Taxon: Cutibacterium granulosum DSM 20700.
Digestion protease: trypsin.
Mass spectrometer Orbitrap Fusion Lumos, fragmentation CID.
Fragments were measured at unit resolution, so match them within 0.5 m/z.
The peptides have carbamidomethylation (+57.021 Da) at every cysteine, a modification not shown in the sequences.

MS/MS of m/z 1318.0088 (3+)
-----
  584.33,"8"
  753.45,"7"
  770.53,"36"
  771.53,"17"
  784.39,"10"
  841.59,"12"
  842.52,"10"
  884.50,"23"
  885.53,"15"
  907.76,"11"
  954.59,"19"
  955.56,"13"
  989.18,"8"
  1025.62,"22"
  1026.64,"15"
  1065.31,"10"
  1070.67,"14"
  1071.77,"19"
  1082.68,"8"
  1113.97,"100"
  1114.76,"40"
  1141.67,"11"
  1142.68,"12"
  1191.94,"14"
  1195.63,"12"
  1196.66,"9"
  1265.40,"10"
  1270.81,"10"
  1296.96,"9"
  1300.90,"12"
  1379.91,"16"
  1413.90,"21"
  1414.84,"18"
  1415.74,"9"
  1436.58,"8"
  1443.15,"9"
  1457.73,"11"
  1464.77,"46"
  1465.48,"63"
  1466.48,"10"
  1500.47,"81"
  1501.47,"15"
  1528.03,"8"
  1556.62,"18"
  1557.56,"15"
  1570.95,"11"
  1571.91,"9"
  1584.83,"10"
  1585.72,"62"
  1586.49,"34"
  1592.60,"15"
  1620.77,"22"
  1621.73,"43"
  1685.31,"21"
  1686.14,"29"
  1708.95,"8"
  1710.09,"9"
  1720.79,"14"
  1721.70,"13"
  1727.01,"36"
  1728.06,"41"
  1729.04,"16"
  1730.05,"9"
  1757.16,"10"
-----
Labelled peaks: y7 at 770.53, y8 +N at 884.50, y9 +W at 1070.67, y10 +A at 1141.67, y13 +GSQ at 1413.90, y19²⁺ at 1065.31, y20²⁺ +P at 1113.97, y22²⁺ +GV at 1191.94, y23²⁺ +F at 1265.40, y29²⁺ at 1556.62, y30²⁺ +G at 1584.83, y31²⁺ +A at 1620.77, y32²⁺ +E at 1685.31, y33²⁺ +A at 1720.79, b6 at 584.33, b8 +EA at 784.39, b9 +G at 841.59, b10 +I at 954.59, b11 +A at 1025.62, b12 +G at 1082.68, b13 +I at 1195.63, b16 +DLF at 1570.95, b18 +GV at 1727.01, y7-NH3 at 753.45, b18-H2O at 1708.95, y7 13C at 771.53, y8 13C at 885.53, b10 13C at 955.56, b11 13C at 1026.64, b13 13C at 1196.66, y13 13C at 1414.84, b16 13C at 1571.91, b18-H2O 13C at 1710.09, b18 13C at 1728.06
Potential peptides:
1) LAEQAAEAGIAGIDLFGVPTEKDEIGSQAWNPEGILNK	99%
Modifications: none | Molecular formula: C175H275N45O59 | Monoisotopic mass: 3950.9902 Da | Precursor error: +3.6 ppm | Intensity explained: 49% | Backbone bonds with an ion: 18 of 37 | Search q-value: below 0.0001